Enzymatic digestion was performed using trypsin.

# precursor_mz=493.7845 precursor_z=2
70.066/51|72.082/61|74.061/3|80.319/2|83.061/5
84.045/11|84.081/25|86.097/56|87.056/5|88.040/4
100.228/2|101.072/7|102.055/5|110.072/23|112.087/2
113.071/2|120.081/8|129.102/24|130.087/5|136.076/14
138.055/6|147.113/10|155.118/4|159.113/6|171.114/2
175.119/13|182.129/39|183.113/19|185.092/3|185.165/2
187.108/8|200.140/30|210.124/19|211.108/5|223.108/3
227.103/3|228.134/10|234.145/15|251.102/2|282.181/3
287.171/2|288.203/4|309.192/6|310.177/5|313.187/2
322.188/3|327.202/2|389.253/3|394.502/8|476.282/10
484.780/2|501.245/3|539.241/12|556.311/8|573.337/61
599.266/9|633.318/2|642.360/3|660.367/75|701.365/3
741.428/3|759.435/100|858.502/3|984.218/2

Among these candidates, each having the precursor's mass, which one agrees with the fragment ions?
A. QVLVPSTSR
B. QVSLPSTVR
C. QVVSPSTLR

Answer: C
Matched b and y ions stand at 4 for A, 4 for B and 11 for C.

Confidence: 99%
Assignments:
70.066: immonium P
72.082: immonium V
74.061: immonium T
84.045: immonium Q-NH3
86.097: immonium L/I
101.072: a1
112.087: immonium R-NH3
159.113: int. VS-CO
175.119: y1
185.092: int. SP
187.108: int. VS
200.140: a2
210.124: b2-H2O
211.108: b2-NH3
228.134: b2
287.171: y5++
288.203: y2
309.192: b3-H2O
310.177: b3-NH3
327.202: b3
389.253: y3
476.282: y4
484.780: precursor-H2O++
556.311: y5-NH3
573.337: y5
642.360: y6-H2O
660.367: y6
741.428: y7-H2O
759.435: y7
858.502: y8